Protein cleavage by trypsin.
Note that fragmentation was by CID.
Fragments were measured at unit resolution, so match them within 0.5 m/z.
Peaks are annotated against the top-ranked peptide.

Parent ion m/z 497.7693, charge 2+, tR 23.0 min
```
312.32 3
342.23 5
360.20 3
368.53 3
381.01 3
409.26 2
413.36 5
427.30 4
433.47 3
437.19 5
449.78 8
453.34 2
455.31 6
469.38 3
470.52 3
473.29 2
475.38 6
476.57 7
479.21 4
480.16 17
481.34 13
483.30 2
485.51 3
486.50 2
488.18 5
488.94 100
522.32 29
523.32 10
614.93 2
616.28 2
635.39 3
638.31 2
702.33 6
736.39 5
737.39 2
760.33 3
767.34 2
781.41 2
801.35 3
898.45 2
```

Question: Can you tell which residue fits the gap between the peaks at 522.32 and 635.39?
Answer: The residue matching the gap of 113.07 is leucine or isoleucine (L/I), residue mass 113.08.

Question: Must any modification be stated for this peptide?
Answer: No, there is none to report.

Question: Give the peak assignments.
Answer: 312.32 [y2] | 342.23 [b3-18] | 360.20 [b3] | 455.31 [b4-18] | 473.29 [b4] | 488.94 [p-18^2] | 522.32 [y4] | 523.32 [y4+i] | 635.39 [y5] | 736.39 [y6] | 737.39 [y6+i]

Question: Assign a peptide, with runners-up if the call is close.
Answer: EETLPIHR
Match probability: 0.98
Alternatives: -

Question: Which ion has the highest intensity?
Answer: m/z 488.94: p-18^2, the whole peptide after loss of water.

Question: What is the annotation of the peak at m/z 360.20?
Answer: The ion b3 gives the peak at m/z 360.20; it corresponds to the first 3 residues (EET), charge 1+.